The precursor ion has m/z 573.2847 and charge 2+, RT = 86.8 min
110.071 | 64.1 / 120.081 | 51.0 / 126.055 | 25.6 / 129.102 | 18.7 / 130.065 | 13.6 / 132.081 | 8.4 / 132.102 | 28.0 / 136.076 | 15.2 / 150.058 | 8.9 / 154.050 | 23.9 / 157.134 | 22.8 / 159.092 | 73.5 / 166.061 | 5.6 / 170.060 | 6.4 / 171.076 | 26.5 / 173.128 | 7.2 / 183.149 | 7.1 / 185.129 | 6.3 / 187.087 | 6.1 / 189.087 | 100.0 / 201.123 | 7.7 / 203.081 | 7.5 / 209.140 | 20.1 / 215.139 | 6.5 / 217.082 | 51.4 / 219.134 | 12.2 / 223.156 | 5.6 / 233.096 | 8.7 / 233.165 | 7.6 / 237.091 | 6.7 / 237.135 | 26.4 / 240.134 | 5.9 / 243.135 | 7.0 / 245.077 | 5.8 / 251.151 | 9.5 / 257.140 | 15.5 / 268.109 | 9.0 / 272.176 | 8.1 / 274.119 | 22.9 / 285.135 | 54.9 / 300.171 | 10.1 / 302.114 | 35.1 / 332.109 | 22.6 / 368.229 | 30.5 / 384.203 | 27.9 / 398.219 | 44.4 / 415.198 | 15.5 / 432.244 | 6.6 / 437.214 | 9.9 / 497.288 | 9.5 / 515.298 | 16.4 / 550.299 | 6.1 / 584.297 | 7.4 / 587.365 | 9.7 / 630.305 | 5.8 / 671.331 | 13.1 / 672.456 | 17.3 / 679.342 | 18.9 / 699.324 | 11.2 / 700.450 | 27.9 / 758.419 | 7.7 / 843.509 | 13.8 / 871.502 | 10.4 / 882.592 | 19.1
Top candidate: SEDWIFHVL
Probability correct: 95%
Chemical formula: C55H76N12O15
Calculated mass: 1144.5553 Da
Error: -0.4 ppm
Share of listed intensity explained: 45%
Observed mass: 1144.555 Da
Order not fixed by the main ion series: S1-E2, W4-I5, H7-V8
Fragment assignments:
132.102	y1
368.229	y3
515.298	y4
217.082	b2
332.109	b3
497.288	y4-H2O
189.087	a2
384.203	internal-FHV
398.219	internal-IFH
415.198	internal-DWI
584.297	internal-WIFH
110.071	imm(H)
120.081	imm(F)
159.092	imm(W)

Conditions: Organism: Homo sapiens. Experimental condition: material: lung tumor tissue; clinical group: non-small cell lung carcinoma; extract: MHC class I immunoprecipitation (W6/32), eluted peptides. The peptides went into the measurement without being digested by a protease. Spectra were acquired on orbitrap.